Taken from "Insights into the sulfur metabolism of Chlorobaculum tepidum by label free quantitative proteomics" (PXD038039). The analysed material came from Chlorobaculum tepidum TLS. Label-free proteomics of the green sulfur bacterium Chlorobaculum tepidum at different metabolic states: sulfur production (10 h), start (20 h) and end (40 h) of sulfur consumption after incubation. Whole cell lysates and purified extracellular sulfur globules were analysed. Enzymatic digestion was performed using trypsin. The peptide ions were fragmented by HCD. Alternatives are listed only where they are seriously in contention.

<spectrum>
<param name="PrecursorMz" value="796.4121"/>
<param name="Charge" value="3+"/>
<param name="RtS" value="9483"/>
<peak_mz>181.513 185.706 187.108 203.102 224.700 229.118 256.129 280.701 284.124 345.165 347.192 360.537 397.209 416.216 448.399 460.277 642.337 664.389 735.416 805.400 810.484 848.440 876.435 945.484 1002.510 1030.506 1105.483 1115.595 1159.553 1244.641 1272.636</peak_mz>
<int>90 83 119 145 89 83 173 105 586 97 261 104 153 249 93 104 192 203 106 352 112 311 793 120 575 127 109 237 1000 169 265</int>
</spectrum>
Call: RELWGYAPGEILGNEELIAEK
Certainty: near certain
PTMs: none | Formula: C108H167N27O34 | Cleavages seen: 10 of 20 | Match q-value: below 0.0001 | Taxon: Chlorobaculum tepidum | Observed mass: 2386.214 Da | Order taken from the database: R1-G5, P8-G9, N14-L17, A19-K21
Peak annotations:
y3 347.19
y4 460.28
y8 945.48
y9 1002.51
y10 1115.60
b5 642.34
b6 805.40
b7 876.44
b9 1030.51
b10 1159.55
b11 1272.64
a7 848.44
a11 1244.64
PGE internal 284.12
PGEI internal 397.21